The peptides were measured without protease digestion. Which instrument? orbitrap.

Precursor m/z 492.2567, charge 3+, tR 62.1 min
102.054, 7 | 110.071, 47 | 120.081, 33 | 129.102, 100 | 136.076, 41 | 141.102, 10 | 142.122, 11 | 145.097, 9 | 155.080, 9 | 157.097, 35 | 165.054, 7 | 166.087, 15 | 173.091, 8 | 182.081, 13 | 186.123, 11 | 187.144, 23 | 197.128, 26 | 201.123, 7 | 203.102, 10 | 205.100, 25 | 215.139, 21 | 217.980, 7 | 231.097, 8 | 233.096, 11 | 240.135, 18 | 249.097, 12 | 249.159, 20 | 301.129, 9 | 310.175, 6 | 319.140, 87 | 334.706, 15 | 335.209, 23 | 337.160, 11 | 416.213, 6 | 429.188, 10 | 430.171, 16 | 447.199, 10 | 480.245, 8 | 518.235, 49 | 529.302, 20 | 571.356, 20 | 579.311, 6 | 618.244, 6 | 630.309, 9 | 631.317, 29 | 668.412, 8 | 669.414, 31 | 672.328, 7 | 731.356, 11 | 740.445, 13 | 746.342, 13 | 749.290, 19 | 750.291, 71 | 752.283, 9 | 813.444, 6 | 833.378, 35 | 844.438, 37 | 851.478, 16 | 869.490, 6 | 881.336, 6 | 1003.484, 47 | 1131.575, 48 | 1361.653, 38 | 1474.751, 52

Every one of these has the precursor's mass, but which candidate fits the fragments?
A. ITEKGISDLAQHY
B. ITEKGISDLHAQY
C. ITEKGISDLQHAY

ITEKGISDLAQHY, listed as A. Count the b and y ions that match: 13 for A, 11 for B and 11 for C.

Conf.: 0.99
Peak identities: immonium E 102.054 | immonium H 110.071 | immonium Y 136.076 | y1 182.081 | int KG 186.123 | a2 187.144 | b2-H2O 197.128 | int IS 201.123 | int TE-CO 203.102 | b2 215.139 | int TE 231.097 | y2-H2O 301.129 | y2 319.140 | int AQH 337.160 | int TEKG 416.213 | y3-H2O 429.188 | y3-NH3 430.171 | y3 447.199 | y4 518.235 | b5 529.302 | y5 631.317 | y12-H2O^2 672.328 | y6 746.342 | y7 833.378 | b8 844.438 | y9 1003.484 | y10 1131.575 | y12 1361.653 | precursor 1474.751